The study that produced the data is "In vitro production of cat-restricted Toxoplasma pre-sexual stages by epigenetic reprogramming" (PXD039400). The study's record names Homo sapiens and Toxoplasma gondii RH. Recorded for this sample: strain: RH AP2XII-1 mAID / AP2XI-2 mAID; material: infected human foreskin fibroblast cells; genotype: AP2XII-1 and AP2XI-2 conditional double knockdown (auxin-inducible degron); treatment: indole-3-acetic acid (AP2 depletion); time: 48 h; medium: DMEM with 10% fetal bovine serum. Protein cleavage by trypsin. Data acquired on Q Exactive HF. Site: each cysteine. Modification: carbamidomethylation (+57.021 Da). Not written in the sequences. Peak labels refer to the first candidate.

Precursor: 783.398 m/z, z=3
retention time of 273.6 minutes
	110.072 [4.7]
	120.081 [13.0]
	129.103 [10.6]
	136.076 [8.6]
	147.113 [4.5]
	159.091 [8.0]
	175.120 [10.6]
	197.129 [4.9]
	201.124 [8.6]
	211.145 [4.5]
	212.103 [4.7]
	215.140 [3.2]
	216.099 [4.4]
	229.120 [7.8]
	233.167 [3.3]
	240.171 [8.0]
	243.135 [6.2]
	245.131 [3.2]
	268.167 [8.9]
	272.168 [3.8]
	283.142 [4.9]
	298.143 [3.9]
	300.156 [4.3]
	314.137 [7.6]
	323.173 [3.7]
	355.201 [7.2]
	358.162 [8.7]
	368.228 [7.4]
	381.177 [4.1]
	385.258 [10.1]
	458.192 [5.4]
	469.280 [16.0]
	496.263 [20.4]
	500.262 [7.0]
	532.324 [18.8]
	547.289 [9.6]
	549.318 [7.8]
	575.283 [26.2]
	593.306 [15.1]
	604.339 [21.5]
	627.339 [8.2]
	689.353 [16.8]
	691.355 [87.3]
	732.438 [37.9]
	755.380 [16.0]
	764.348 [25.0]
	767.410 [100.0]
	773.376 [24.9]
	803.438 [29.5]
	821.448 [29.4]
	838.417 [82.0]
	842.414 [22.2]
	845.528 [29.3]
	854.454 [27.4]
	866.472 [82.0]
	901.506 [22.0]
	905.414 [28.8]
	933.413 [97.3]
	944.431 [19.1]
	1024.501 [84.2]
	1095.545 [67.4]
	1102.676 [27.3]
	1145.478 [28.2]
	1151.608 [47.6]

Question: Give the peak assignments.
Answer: 175.120 y1 +R, 385.258 y3 +PL, 532.324 y4 +F, 732.438 y6 +SL, 845.528 y7 +L, 1102.676 y10 +GSL, 575.283 b5, 773.376 b7 +PT, 933.413 b8 +C, 1145.478 b10 +PD, 368.228 y3-NH3, 755.380 b7-H2O, 547.289 a5, 905.414 a8, 300.156 int(TTP), 314.137 int(PDT), 458.192 int(PDTGS), 120.081 immonium F

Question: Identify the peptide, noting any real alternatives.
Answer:
1) RSETTPTCPDTGSLLSLFPLR, probable, 90%

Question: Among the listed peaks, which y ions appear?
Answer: y1, y3, y4, y6, y7 and y10.

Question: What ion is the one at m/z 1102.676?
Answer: The peak at m/z 1102.676 is y10: the last 10 residues (GSLLSLFPLR), charge 1+.